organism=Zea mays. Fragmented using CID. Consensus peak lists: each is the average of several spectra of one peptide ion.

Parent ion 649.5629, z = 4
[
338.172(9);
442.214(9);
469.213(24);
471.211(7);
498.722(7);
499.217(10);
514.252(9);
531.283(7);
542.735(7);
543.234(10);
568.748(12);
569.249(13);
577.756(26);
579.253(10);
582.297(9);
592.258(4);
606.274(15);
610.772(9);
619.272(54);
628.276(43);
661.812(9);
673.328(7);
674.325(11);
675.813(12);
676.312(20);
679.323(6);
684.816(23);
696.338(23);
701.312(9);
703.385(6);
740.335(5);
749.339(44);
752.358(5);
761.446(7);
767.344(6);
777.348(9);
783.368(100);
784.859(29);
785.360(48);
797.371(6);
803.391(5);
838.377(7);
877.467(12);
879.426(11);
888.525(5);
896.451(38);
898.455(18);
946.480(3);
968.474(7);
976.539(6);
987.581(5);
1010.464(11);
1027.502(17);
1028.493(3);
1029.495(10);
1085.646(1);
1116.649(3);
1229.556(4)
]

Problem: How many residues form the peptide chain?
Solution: Number of residues: 23.

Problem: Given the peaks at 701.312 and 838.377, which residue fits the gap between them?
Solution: It works out to 137.065, which fits histidine (H) (residue mass 137.059).

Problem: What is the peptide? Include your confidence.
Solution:
- RMC[Carbamidomethyl]PGVHSASATIEAMLSNLMYR, probability 0.99

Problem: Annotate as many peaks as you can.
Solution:
y2	338.172
y3	469.213
y4	582.297
y5	696.338
y6	783.368
y7	896.451
y8	1027.502
y8++	514.252
y16++	879.426
b6	701.312
b7	838.377
b9++	498.722
b11++	577.756
b12++	628.276
b13++	684.816
b14++	749.339
b15++	784.859
y5-NH3	679.323
y8-NH3	1010.464
y11-H2O++	661.812
b11-H2O++	568.748
b11-NH3++	569.249
b12-H2O++	619.272
b13-H2O++	675.813
b13-NH3++	676.312
b14-H2O++	740.335
b15++ isotope	785.360
y8 isotope	1028.493

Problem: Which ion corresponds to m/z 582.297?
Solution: The peak at m/z 582.297 is the ion y4, which here means the last 4 residues (LMYR), charge 1+.